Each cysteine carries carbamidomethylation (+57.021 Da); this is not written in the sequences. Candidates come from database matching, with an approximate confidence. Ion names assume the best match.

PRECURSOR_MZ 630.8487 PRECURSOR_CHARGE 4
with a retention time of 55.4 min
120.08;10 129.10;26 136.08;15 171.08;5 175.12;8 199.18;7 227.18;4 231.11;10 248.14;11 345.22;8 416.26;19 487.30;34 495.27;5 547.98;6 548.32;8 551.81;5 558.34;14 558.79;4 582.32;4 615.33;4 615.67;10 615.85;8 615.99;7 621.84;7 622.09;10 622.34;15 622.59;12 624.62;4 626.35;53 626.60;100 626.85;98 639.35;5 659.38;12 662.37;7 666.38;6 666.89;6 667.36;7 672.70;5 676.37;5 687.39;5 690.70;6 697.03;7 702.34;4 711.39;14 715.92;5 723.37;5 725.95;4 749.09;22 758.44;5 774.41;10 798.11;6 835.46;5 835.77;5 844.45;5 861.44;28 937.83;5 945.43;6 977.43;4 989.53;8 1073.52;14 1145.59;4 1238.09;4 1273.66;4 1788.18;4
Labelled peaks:
120.08,imm F
175.12,y1
248.14,a2
345.22,y3
416.26,y4
487.30,y5
495.27,y10^2
551.81,y11^2
558.34,y6
615.85,y12^2
626.35,precursor-H2O^4
626.60,precursor-NH3^4
626.85,precursor-NH3^4+i
659.38,y7
662.37,y18^3
666.38,y13^2
711.39,y19^3
715.92,y14^2
749.09,y20^3
774.41,y8
798.11,y21^3
861.44,y9
989.53,y10
1073.52,b8-NH3
What it could be:
* QFLFRPWDVTKLKSDTAAAAVR (firm)
Formula: C116H182N32O31
Calculated mass: 2519.3649 Da
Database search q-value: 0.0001
Protein match: Ubiquitin-like modifier-activating enzyme 1 (UBA1, P22314)
Organism: Homo sapiens
Observed mass: 2519.366 Da

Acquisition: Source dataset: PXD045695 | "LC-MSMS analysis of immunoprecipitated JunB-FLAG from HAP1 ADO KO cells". The material is from Homo sapiens. Experimental condition: strain: HAP1; material: cells; genotype: ADO knockout, transfected with JUNB-FLAG plasmid; health: chronic myelogenous leukemia derived cell line; treatment: non-targeting control siRNA; dose: 25 nM siRNA; medium: IMDM; extract: JUNB-FLAG immunoprecipitation (Flag-Trap), Arg-C digest. Spectra were recorded on Orbitrap Eclipse using HCD fragmentation.